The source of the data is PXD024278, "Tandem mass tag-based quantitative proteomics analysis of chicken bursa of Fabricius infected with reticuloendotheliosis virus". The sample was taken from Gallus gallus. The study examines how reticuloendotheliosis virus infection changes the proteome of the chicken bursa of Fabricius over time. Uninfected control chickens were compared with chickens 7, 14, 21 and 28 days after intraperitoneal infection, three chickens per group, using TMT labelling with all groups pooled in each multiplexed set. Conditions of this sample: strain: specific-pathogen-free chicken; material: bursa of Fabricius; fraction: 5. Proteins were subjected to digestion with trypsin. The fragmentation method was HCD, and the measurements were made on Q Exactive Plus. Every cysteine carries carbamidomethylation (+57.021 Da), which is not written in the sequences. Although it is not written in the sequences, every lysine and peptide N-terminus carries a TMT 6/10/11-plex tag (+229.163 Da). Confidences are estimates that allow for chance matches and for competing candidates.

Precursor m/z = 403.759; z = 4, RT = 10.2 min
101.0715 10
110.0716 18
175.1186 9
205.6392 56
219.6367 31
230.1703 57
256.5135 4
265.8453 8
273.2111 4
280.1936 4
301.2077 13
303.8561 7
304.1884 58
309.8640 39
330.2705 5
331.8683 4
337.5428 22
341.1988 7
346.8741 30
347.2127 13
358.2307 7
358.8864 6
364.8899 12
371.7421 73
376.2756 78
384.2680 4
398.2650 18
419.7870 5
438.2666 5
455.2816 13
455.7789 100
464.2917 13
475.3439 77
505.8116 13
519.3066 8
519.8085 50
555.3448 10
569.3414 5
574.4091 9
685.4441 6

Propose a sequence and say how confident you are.
- AHKDQVVK [secure]

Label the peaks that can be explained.
376.2756: y1 | 475.3439: y2 | 574.4091: y3 | 301.2077: b1 | 438.2666: b2 | 219.6367: b2^2 | 398.2650: b3^2 | 265.8453: b3^3 | 455.7789: b4^2 | 304.1884: b4^3 | 519.8085: b5^2 | 346.8741: b5^3 | 569.3414: b6^2 | 685.4441: y4-17 | 273.2111: a1 | 101.0715: imm Q | 110.0716: imm H | 230.1703: tag ion

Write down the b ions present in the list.
b1, b2, b3, b4, b5 and b6.

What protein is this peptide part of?
IQ motif containing GTPase activating protein 3 (IQGAP1, A0A8V0WZC4), residues 836 to 843.

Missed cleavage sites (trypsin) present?
1 altogether: after K3.